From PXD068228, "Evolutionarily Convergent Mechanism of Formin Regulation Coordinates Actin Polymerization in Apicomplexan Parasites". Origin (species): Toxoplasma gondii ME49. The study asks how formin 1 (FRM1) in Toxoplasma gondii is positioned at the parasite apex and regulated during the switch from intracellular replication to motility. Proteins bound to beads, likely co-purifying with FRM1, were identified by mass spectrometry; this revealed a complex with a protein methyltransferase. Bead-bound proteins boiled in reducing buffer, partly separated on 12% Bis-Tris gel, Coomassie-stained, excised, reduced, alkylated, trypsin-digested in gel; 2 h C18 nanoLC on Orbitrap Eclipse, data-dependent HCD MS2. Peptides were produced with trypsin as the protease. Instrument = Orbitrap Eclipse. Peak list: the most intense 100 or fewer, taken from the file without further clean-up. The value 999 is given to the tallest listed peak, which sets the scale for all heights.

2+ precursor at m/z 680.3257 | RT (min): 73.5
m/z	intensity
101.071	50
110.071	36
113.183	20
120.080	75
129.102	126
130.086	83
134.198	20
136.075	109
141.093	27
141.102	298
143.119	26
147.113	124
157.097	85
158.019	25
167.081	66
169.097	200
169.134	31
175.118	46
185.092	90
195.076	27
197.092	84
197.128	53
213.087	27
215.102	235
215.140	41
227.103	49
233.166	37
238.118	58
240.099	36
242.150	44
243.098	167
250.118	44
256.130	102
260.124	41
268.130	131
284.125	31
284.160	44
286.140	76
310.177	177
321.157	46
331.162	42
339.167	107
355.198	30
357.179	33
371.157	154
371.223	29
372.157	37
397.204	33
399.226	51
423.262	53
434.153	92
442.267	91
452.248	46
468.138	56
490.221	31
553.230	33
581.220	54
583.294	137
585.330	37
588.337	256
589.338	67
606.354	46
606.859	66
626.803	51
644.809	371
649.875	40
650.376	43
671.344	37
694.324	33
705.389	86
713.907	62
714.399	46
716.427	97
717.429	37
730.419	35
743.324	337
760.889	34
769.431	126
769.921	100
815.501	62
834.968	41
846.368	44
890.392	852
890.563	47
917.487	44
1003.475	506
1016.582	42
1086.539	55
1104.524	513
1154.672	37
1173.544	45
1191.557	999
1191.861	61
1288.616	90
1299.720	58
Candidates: {"APSTLFC[Carbamidomethyl]C[Carbamidomethyl]LYK": "very strong, 99%"}
Molecular formula: C61H94N14O17S2; Precursor mass error: +0.4 ppm; Bond coverage: 10 of 10; Taxon: Toxoplasma gondii; Neutral mass: 1358.637 Da
Peak annotations:
y9+: 1191.56
y6+: 890.39
y8+: 1104.52
y7+: 1003.48
y10++: 644.81
y5+: 743.32
a2+: 141.10
b2+: 169.10
y2+: 310.18
y4+: 583.29
PST-H2O internal: 268.13
y1-H2O+: 129.10
y1+: 147.11
imm Y: 136.08
b4-H2O+: 339.17
b3+: 256.13
C[Carbamidomethyl]C[Carbamidomethyl]L internal: 434.15
PS internal: 185.09
y10+: 1288.62
PS-CO internal: 157.10
y1-NH3+: 130.09
PST internal: 286.14
imm F: 120.08
PS-H2O internal: 167.08
b3-H2O+: 238.12
FC[Carbamidomethyl]C[Carbamidomethyl] internal: 468.14
LFC[Carbamidomethyl]C[Carbamidomethyl] internal: 581.22
y3+: 423.26
TL-H2O internal: 197.13
PSTL internal: 399.23
b5-H2O+: 452.25
y9-H2O+: 1173.54
TL internal: 215.14
b4+: 357.18